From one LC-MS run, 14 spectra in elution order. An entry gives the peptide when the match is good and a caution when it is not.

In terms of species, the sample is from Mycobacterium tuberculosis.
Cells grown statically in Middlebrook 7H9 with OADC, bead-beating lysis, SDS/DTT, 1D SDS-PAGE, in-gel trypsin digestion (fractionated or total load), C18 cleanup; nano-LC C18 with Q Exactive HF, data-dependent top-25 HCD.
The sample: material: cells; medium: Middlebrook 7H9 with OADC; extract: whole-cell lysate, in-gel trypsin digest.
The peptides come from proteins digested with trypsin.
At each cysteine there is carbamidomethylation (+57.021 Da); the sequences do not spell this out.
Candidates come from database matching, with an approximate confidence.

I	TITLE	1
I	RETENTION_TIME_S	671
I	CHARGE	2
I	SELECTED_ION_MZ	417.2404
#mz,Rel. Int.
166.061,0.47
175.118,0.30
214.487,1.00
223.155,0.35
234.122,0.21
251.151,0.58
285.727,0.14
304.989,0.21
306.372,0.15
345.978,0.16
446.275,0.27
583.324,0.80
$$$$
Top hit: IHHISAR
Estimated probability: 98%
Also possible: none close
Modifications: none
Intensity explained: 50%
Bond coverage: 3 of 6
Peak identities: 175.118 -> y1 | 223.155 -> a2 | 251.151 -> b2 | 446.275 -> y4 | 583.324 -> y5

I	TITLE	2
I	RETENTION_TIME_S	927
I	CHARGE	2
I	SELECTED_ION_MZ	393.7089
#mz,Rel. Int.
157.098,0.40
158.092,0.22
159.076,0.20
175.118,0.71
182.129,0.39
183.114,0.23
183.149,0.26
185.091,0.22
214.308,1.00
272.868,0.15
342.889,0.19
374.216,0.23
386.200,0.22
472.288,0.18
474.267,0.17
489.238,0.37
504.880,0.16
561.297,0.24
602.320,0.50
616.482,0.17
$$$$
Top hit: SPLDQAR
Estimated probability: 95%
Also possible: none close
Modifications: none
Intensity explained: 43%
Bond coverage: 4 of 6
Peak identities: 157.098 -> a2 | 158.092 -> y1-17 | 175.118 -> y1 | 185.091 -> b2 | 374.216 -> y3 | 489.238 -> y4 | 602.320 -> y5

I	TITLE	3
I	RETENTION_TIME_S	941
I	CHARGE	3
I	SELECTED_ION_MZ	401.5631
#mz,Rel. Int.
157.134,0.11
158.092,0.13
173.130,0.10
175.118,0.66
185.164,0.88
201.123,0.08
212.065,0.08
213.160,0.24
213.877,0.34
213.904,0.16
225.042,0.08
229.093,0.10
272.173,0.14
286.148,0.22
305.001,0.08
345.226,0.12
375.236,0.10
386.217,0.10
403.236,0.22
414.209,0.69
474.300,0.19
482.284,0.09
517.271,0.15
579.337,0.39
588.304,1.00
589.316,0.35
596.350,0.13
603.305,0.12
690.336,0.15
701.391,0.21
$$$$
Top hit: REQPLPHGLR
Estimated probability: 99%
Also possible: none close
Modifications: none
Intensity explained: 32%
Bond coverage: 6 of 9
Peak identities: 158.092 -> y1-17 | 175.118 -> y1 | 286.148 -> b2 | 345.226 -> y3 | 386.217 -> a3 | 414.209 -> b3 | 482.284 -> y4 | 579.337 -> y5

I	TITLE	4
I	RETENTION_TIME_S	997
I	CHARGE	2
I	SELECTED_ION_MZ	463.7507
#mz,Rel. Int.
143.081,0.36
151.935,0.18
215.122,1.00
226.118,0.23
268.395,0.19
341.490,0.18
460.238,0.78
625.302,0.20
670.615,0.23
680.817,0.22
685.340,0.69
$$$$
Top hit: AAVPQPSEK
Estimated probability: 90%
Also possible: none close
Modifications: none
Intensity explained: 48%
Bond coverage: 3 of 8
Peak identities: 143.081 -> b2 | 226.118 -> internal PQ | 460.238 -> y4 | 685.340 -> y6

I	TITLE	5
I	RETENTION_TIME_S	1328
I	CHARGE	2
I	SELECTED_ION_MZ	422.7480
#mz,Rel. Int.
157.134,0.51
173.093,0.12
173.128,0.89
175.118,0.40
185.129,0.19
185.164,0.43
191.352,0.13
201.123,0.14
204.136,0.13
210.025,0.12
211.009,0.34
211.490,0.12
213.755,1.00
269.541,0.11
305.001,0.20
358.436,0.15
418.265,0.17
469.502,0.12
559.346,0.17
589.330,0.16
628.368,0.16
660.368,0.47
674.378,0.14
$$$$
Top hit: ALATEIAR
Estimated probability: 90%
Also possible: none close
Modifications: none
Intensity explained: 27%
Bond coverage: 3 of 7
Peak identities: 157.134 -> a2 | 175.118 -> y1 | 185.129 -> b2 | 589.330 -> y5 | 660.368 -> y6

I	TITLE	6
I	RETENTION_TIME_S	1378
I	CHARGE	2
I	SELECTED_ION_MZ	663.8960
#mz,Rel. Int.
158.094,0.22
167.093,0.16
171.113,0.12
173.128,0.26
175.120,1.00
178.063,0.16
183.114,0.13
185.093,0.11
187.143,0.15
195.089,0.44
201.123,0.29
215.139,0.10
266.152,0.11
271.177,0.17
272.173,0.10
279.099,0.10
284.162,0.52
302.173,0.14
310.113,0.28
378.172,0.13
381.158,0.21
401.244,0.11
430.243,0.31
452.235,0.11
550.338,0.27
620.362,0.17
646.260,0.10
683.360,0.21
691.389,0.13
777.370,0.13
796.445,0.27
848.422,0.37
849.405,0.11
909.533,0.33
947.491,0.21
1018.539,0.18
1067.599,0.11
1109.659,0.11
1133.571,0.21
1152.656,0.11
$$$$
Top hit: VTTVILNRPASR
Estimated probability: 90%
Also possible: none close
Modifications: none
Intensity explained: 46%
Bond coverage: 5 of 11
Peak identities: 158.094 -> y1-17 | 173.128 -> a2 | 175.120 -> y1 | 183.114 -> b2-18 | 201.123 -> b2 | 284.162 -> b3-18 | 302.173 -> b3 | 401.244 -> b4 | 430.243 -> y4 | 683.360 -> y6-17 | 796.445 -> y7-17 | 909.533 -> y8-17 | 1109.659 -> y10-17

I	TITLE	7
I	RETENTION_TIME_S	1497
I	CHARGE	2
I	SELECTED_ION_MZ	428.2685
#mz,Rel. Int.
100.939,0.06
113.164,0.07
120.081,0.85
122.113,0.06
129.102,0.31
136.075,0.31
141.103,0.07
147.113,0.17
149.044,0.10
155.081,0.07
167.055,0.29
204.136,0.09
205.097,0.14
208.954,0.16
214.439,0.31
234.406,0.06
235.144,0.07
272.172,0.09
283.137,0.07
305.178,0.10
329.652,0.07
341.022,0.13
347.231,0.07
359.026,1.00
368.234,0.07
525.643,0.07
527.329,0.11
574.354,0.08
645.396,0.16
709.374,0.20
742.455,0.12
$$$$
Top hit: LPANITVK
Estimated probability: 90%
Also possible: none close
Modifications: none
Intensity explained: 17%
Bond coverage: 5 of 7
Peak identities: 129.102 -> y1-18 | 147.113 -> y1 | 347.231 -> y3 | 574.354 -> y5 | 645.396 -> y6 | 742.455 -> y7

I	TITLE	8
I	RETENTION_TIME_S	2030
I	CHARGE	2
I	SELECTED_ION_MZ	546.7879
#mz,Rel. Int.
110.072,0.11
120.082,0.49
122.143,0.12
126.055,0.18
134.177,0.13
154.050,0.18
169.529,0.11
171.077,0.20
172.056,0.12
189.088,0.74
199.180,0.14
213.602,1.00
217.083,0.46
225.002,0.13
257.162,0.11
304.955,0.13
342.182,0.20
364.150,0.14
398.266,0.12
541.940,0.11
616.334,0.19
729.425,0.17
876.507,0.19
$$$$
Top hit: SEFLNNLQK
Estimated probability: 90%
Also possible: none close
Modifications: none
Intensity explained: 45%
Bond coverage: 3 of 8
Peak identities: 120.082 -> imm F | 189.088 -> a2 | 217.083 -> b2 | 257.162 -> y2-18 | 364.150 -> b3 | 616.334 -> y5 | 729.425 -> y6 | 876.507 -> y7

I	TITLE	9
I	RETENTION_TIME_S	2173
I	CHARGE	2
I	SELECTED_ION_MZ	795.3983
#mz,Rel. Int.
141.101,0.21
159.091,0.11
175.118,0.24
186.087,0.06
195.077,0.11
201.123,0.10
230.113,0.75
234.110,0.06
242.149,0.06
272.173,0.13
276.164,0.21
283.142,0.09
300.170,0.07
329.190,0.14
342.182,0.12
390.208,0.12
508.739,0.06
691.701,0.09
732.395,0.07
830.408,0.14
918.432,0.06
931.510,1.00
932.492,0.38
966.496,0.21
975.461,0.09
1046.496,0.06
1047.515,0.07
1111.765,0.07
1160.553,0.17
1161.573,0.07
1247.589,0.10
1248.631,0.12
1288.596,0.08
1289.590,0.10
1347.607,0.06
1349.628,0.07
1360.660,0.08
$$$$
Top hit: TQISGGDPPFTAATAR
Estimated probability: 90%
Also possible: none close
Modifications: none
Intensity explained: 48%
Bond coverage: 5 of 15
Peak identities: 175.118 -> y1 | 201.123 -> internal IS | 230.113 -> b2 | 242.149 -> internal QI | 329.190 -> y3-18 | 342.182 -> internal PPF | 931.510 -> y9 | 1160.553 -> y12 | 1247.589 -> y13 | 1360.660 -> y14

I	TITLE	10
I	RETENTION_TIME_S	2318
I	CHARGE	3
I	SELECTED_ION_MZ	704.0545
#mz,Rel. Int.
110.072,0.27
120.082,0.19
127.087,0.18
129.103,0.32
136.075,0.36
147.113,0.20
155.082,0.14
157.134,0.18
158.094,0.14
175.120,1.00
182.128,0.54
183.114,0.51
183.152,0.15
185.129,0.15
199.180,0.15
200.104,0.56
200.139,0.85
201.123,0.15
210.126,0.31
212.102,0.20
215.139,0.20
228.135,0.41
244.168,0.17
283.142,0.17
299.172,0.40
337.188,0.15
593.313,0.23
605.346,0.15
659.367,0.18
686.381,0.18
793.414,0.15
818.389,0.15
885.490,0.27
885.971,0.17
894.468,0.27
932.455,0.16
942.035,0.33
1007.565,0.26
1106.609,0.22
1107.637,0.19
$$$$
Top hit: QVLGPNAVQAGSLNRPGYLR
Estimated probability: 60%
Also possible: none close
Peak identities: 136.075 -> imm Y | 158.094 -> y1-17 | 175.120 -> y1 | 200.139 -> a2 | 210.126 -> b2-18 | 228.135 -> b2 | 283.142 -> internal PNA | 299.172 -> internal AVQ | 605.346 -> y5 | 793.414 -> b16-17^2 | 885.490 -> y17^2

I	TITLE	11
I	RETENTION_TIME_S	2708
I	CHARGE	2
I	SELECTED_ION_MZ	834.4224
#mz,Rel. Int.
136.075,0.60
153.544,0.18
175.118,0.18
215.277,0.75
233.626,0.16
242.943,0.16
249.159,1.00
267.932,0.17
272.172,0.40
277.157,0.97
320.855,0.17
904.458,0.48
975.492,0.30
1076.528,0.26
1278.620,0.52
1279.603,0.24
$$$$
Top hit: LYISDTAAPNAFATGR
Estimated probability: 90%
Also possible: none close
Modifications: none
Intensity explained: 66%
Bond coverage: 6 of 15
Peak identities: 136.075 -> imm Y | 175.118 -> y1 | 249.159 -> a2 | 277.157 -> b2 | 904.458 -> y9 | 975.492 -> y10 | 1076.528 -> y11 | 1278.620 -> y13

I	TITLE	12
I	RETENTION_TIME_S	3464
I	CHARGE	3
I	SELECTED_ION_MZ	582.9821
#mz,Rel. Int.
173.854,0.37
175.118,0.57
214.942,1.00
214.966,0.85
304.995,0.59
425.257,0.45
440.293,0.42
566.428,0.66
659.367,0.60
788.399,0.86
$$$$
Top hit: RVAIFDGTVEAYLHR
Estimated probability: 90%
Also possible: none close
Modifications: none
Intensity explained: 46%
Bond coverage: 5 of 14
Peak identities: 175.118 -> y1 | 425.257 -> y3 | 440.293 -> b4 | 659.367 -> y5 | 788.399 -> y6

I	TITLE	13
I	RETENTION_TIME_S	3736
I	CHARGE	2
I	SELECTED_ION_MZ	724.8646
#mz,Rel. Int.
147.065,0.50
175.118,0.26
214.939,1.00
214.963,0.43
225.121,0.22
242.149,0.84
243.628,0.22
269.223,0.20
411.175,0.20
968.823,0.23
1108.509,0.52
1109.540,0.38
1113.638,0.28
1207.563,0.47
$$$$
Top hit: IQVSMLNVMEER
Estimated probability: 90%
Also possible: none close
Modifications: none
Intensity explained: 40%
Bond coverage: 3 of 11
Peak identities: 175.118 -> y1 | 225.121 -> b2-17 | 242.149 -> b2 | 1108.509 -> y9 | 1207.563 -> y10

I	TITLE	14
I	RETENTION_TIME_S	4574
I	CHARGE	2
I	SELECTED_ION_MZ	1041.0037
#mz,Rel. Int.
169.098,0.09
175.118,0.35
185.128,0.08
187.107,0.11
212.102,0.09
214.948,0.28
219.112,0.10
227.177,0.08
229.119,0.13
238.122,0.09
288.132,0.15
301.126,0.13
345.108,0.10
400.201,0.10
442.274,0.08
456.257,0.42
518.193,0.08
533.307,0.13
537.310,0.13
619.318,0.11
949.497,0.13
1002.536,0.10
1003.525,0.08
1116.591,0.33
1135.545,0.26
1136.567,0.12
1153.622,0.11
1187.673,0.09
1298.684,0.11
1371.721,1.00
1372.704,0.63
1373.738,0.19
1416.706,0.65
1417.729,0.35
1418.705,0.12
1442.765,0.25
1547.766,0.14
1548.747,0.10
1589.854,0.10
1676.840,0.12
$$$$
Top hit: GDGDFFAPSAPSVTLYPPSR
Estimated probability: 90%
Also possible: none close
Modifications: none
Intensity explained: 35%
Bond coverage: 8 of 19
Peak identities: 175.118 -> y1 | 345.108 -> b4 | 456.257 -> y4 | 619.318 -> y5 | 1002.536 -> y9-17 | 1116.591 -> y10 | 1371.721 -> y13 | 1442.765 -> y14 | 1589.854 -> y15
Likely also present: AFSVQMPALGESVTEGTVTR/2 at m/z 1040.52, with 219.112 -> b2 | 533.307 -> y5 | 949.497 -> y9 | 1418.705 -> b14 | 1547.766 -> y15